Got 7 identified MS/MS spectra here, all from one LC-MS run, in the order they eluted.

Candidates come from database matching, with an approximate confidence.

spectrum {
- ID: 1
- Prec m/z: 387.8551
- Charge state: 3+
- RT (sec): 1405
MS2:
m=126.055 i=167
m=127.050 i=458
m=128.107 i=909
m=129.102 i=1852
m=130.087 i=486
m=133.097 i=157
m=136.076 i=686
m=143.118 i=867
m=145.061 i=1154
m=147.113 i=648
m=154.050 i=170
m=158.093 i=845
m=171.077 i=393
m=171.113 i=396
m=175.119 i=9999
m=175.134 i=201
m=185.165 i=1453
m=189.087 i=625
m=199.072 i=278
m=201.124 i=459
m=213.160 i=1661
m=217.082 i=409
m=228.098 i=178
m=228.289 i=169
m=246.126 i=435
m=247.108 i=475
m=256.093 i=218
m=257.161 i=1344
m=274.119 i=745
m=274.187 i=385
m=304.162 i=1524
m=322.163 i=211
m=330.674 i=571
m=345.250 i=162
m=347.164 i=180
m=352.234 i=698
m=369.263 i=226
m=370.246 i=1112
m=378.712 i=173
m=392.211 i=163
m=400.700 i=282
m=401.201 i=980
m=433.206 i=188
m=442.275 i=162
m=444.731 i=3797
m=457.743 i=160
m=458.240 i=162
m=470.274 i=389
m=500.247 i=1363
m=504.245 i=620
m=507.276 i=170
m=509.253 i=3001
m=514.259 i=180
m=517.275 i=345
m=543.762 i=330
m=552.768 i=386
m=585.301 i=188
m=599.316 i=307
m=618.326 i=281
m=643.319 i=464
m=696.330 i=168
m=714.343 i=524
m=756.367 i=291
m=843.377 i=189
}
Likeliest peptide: GSEDIRAEER [confident]
Chemical formula: C45H76N16O20
Precursor mass error: +1.1 ppm
Protein: Myofilin variant A (778476, A0A8R2C704)
Fragment annotation: 127.050 b2-H2O, 145.061 b2, 158.093 y1-NH3, 175.119 y1, 189.087 SE-CO internal, 199.072 SE-H2O internal, 217.082 SE internal, 256.093 b3-H2O, 304.162 y2, 322.163 y5-NH3++, 330.674 y5++, 433.206 y3, 444.731 y7++, 470.274 IRAE internal, 500.247 y8-H2O++, 504.245 y4, 509.253 y8++, 543.762 y9-H2O++, 552.768 y9++, 643.319 y5-NH3

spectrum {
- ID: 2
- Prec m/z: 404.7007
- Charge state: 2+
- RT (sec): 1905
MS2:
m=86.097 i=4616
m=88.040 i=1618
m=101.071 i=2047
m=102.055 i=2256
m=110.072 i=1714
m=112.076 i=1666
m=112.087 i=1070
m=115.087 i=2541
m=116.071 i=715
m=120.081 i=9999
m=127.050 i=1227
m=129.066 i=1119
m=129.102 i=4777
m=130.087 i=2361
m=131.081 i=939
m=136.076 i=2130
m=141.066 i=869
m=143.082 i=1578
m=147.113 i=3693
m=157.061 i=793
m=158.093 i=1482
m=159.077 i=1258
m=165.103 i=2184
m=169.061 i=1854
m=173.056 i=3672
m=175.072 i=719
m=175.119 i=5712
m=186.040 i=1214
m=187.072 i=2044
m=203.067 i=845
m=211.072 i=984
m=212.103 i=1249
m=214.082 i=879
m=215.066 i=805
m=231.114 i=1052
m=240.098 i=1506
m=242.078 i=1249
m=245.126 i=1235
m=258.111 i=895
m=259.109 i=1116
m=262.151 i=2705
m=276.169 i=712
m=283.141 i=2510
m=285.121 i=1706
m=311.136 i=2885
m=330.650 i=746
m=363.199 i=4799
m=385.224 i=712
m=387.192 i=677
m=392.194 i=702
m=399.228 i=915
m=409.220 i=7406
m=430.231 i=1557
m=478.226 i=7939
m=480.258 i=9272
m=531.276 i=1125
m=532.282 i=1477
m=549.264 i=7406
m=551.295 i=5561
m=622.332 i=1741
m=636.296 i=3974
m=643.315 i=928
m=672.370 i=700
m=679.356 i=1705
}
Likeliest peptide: EGAAAFSR [confident]
Chemical formula: C34H53N11O12
Precursor mass error: -0.8 ppm
Fragment annotation: 101.071 GA-CO internal, 102.055 a1, 112.087 imm(R-NH3), 115.087 AA-CO internal, 120.081 imm(F), 129.066 GA internal, 143.082 AA internal, 158.093 y1-NH3, 159.077 a2, 169.061 b2-H2O, 175.119 y1, 187.072 b2, 240.098 b3-H2O, 245.126 y2-NH3, 258.111 b3, 262.151 y2, 311.136 b4-H2O, 392.194 y3-NH3, 409.220 y3, 480.258 y4, 551.295 y5, 622.332 y6, 679.356 y7

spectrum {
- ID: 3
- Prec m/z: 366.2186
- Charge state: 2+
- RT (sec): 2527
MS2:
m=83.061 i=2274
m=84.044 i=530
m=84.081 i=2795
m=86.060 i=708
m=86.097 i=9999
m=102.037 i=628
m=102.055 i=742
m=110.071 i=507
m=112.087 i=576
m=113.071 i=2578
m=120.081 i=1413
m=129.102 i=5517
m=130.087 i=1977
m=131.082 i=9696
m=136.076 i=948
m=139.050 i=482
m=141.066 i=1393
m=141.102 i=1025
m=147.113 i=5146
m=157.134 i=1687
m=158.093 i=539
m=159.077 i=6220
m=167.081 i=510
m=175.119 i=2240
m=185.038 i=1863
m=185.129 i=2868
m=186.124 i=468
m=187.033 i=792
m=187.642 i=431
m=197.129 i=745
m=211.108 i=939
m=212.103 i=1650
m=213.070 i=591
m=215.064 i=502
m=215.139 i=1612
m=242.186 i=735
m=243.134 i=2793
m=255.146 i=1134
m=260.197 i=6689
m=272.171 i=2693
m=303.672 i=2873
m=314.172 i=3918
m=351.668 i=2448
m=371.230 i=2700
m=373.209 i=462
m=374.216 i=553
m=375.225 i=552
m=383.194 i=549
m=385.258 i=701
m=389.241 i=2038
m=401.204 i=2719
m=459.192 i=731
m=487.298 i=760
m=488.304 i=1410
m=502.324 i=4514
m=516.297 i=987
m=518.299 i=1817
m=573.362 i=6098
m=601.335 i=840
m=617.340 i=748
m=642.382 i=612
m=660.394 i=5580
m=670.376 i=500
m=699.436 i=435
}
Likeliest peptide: ASALEIK [confident]
Chemical formula: C32H58N8O11
Precursor mass error: +0.2 ppm
Protein: ATP synthase F(0) complex subunit e, mitochondrial (778517, Q1HQ06)
Fragment annotation: 84.044 imm(E-H2O), 84.081 imm(K-NH3), 86.097 imm(L/I), 102.055 imm(E), 129.102 y1-H2O, 130.087 y1-NH3, 131.082 a2, 141.066 b2-H2O, 147.113 y1, 157.134 AL-CO internal, 159.077 b2, 185.129 AL internal, 212.103 b3-H2O, 215.139 LE-CO internal, 242.186 y2-H2O, 243.134 LE internal, 260.197 y2, 314.172 ALE internal, 371.230 y3-H2O, 389.241 y3, 401.204 SALE internal, 502.324 y4, 573.362 y5, 642.382 y6-H2O, 660.394 y6

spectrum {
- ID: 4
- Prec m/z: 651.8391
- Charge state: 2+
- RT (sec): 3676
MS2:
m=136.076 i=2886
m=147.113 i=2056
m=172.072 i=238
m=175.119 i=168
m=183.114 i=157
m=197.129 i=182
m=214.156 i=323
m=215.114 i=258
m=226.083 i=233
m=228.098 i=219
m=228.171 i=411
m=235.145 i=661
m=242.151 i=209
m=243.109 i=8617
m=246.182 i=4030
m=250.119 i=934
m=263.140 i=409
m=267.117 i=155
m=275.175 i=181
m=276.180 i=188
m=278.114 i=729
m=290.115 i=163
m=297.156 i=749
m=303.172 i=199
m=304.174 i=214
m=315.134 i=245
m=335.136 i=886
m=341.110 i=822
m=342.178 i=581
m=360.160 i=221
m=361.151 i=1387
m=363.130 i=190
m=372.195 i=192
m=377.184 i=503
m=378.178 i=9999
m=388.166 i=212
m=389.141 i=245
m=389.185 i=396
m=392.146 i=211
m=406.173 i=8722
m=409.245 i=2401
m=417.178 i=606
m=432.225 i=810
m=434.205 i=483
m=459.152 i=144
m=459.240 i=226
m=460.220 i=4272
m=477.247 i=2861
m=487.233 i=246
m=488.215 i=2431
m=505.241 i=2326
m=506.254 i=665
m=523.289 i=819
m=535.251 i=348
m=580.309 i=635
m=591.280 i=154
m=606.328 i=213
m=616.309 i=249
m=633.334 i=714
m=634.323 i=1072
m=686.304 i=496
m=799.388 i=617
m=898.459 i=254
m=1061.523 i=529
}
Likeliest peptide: QLYVLGHDAMR [fairly confident]
Chemical formula: C57H91N17O16S
Precursor mass error: +6.6 ppm
Protein: E1 ubiquitin-activating enzyme (A0A8R2AJ07)
Fragment annotation: 136.076 imm(Y), 175.119 y1, 214.156 a2, 242.151 b2, 686.304 y6, 799.388 y7, 898.459 y8, 1061.523 y9

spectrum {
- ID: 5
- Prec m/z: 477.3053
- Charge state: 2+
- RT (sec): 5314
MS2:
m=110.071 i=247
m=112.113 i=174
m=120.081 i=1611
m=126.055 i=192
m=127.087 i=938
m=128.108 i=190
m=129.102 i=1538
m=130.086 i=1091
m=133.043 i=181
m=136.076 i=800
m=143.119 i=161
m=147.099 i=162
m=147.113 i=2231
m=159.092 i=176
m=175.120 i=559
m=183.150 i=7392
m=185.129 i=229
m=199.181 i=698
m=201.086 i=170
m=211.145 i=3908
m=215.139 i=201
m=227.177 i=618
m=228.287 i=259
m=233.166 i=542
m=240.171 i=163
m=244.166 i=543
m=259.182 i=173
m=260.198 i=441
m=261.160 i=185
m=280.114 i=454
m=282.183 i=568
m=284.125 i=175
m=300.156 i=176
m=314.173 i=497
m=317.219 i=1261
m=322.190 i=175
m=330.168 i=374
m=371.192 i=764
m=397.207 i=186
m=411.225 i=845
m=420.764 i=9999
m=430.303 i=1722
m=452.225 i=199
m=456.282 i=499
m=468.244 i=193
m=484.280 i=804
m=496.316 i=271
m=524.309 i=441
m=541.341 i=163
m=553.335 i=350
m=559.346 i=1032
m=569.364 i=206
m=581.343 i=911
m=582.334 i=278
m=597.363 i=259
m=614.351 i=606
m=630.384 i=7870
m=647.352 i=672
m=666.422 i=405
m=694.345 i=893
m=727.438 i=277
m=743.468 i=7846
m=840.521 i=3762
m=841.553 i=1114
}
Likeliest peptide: LPLAELGIK [confident]
Chemical formula: C45H80N10O12
Precursor mass error: +0.3 ppm
Protein: Vitellogenin domain-containing protein (101743290, A0A8R2M810)
Fragment annotation: 129.102 y1-H2O, 130.086 y1-NH3, 147.113 y1, 183.150 a2, 185.129 LA internal, 201.086 AE internal, 211.145 b2, 260.198 y2, 282.183 PLA internal, 300.156 ELG internal, 314.173 LAE internal, 317.219 y3, 371.192 AELG internal, 411.225 PLAE internal, 420.764 y8++, 430.303 y4, 496.316 a5, 524.309 b5, 541.341 y5-H2O, 559.346 y5, 630.384 y6, 743.468 y7, 840.521 y8

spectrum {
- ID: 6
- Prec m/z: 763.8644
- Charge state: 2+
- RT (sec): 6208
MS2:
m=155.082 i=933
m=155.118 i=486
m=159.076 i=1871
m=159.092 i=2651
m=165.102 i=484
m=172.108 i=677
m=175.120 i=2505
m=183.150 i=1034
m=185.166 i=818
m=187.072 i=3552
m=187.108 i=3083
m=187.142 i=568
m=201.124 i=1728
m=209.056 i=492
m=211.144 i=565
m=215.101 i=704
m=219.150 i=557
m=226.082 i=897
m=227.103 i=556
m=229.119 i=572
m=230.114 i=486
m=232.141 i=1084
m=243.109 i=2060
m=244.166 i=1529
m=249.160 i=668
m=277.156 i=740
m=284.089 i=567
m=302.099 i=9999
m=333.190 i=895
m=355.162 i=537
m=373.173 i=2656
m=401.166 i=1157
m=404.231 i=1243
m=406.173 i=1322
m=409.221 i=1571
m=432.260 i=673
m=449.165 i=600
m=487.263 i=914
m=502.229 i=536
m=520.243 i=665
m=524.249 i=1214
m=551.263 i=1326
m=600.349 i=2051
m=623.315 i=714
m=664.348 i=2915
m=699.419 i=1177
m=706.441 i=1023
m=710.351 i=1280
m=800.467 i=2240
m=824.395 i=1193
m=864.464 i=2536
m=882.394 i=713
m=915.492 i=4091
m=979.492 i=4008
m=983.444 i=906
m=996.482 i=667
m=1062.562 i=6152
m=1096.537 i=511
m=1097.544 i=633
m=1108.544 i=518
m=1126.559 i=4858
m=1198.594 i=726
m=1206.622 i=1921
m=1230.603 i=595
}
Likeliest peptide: GEDVFDTVLM[Oxidation]ATGR [confident]
Chemical formula: C64H103N17O24S
Precursor mass error: +3.9 ppm
Fragment annotation: 159.076 a2, 175.120 y1, 187.072 b2, 230.114 ATG internal, 232.141 y2, 284.089 b3-H2O, 302.099 b3, 333.190 y3, 373.173 a4, 401.166 b4, 404.231 y4, 487.263 y5-CH4SO, 551.263 y5, 600.349 y6-CH4SO, 664.348 y6, 699.419 y7-CH4SO, 800.467 y8-CH4SO, 864.464 y8, 915.492 y9-CH4SO, 979.492 y9, 1062.562 y10-CH4SO, 1108.544 y10-H2O, 1126.559 y10

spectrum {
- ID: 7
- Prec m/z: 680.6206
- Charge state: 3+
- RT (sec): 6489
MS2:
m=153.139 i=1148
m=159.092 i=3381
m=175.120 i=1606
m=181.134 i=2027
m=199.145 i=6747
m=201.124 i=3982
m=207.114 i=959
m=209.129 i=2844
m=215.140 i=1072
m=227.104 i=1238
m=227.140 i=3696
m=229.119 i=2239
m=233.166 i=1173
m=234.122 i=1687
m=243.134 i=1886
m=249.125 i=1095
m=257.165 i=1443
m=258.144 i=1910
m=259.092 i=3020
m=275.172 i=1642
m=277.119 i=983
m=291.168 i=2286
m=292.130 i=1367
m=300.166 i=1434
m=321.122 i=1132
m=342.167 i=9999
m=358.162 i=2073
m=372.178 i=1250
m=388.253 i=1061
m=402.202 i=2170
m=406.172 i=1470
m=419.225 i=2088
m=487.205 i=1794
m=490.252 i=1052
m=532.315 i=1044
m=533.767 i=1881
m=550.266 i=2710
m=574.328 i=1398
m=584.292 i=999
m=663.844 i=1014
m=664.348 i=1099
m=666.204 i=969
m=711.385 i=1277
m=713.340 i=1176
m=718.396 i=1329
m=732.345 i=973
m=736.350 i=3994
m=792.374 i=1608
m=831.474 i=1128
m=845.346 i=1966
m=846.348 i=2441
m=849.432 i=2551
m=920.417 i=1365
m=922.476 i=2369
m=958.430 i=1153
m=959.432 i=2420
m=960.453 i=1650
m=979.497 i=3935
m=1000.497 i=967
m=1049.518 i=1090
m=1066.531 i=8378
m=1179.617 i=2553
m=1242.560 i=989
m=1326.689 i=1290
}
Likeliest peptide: MNC[Carbamidomethyl]MEYAYQLWMQGSK [fairly confident]
Chemical formula: C88H130N22O26S4
Precursor mass error: -0.5 ppm
Protein: 30K protein 4 (101747018, H9B437)
Fragment annotation: 159.092 imm(W), 291.168 y3, 402.202 y4-NH3, 419.225 y4, 550.266 y5, 666.204 b5, 736.350 y6, 849.432 y7, 960.453 y8-NH3

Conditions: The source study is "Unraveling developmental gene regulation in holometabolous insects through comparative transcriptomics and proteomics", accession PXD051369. This sample is of Bombyx mori origin. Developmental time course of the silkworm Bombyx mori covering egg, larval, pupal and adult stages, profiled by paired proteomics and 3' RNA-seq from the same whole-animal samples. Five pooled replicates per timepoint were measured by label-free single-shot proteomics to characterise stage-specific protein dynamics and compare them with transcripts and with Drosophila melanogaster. Protease for the digest: trypsin. Acquired on Orbitrap Exploris 480 with HCD.